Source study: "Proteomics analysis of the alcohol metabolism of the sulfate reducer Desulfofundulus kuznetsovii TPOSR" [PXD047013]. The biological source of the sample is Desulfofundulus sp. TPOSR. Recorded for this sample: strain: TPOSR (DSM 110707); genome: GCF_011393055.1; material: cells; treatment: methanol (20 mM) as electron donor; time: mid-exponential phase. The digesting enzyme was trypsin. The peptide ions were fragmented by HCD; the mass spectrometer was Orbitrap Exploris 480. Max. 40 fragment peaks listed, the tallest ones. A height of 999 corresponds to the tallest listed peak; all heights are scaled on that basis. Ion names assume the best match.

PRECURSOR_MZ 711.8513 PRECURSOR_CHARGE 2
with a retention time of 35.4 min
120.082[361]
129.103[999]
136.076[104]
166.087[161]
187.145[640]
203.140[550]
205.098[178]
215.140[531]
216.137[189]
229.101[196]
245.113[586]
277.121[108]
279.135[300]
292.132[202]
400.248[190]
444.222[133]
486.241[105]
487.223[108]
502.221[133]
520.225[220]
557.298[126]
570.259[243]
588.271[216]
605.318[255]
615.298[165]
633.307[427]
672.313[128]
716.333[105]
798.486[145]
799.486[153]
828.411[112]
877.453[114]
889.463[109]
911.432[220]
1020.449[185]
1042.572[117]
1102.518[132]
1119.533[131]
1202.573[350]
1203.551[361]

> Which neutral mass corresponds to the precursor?
1421.688 Da, from (m/z − 1.00728) × 2.

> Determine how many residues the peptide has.
It contains 14 residues.

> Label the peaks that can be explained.
203.140 = y2, 205.098 = b2, 292.132 = b3, 520.225 = b5, 633.307 = b6, 1020.449 = b10, 1119.533 = b11, 557.298 = y6-H2O, 672.313 = y7-NH3, 502.221 = b5-H2O, 615.298 = b6-H2O, 1202.573 = b12-H2O, 1203.551 = b12-NH3, 605.318 = a6, 120.082 = imm(F)

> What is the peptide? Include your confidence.
FGSPMITNDGVTIA, 99%

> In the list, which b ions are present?
b2, b3, b5, b6, b10 and b11.

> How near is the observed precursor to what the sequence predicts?
The calculated value is m/z 711.8503, and the resulting error is +1.4 ppm.

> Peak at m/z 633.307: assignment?
The signal at m/z 633.307 is annotated b6: the first 6 residues (FGSPMI), charge 1+.